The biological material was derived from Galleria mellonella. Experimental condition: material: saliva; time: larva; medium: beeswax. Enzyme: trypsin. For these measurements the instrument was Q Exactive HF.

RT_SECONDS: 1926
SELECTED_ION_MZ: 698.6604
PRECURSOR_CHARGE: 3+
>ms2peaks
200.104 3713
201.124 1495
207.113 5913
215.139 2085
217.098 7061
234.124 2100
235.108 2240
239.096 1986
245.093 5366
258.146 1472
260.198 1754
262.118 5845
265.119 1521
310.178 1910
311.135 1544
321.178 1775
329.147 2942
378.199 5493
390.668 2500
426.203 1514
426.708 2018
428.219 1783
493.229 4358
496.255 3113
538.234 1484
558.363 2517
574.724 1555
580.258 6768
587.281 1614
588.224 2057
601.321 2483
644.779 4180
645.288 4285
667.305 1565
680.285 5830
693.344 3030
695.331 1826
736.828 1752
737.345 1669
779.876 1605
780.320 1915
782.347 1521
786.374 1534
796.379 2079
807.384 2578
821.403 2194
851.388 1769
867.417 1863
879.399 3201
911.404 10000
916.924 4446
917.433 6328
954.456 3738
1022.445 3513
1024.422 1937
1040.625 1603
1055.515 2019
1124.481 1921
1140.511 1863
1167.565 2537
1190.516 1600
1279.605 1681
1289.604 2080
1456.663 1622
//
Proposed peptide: FNPDSTHQNVFNLSN(deam)GSSK, 0.99
Modifications: deamidation on N15; Theoretical neutral mass: 2092.9450 Da; Mass error: +6.9 ppm; Protein: Leukocyte elastase inhibitor-like (LOC113520443, A0A6J1WYU5); Species: Galleria mellonella
Peak annotations: 234.124 [a2] | 245.093 [b2-17] | 262.118 [b2] | 321.178 [y3] | 378.199 [y4] | 493.229 [y5] | 580.258 [y6] | 693.344 [y7] | 807.384 [y8] | 916.924 [y17^2+] | 917.433 [y17^2+ 13C] | 954.456 [y9] | 1024.422 [b9-17] | 1140.511 [b10] | 1167.565 [y11]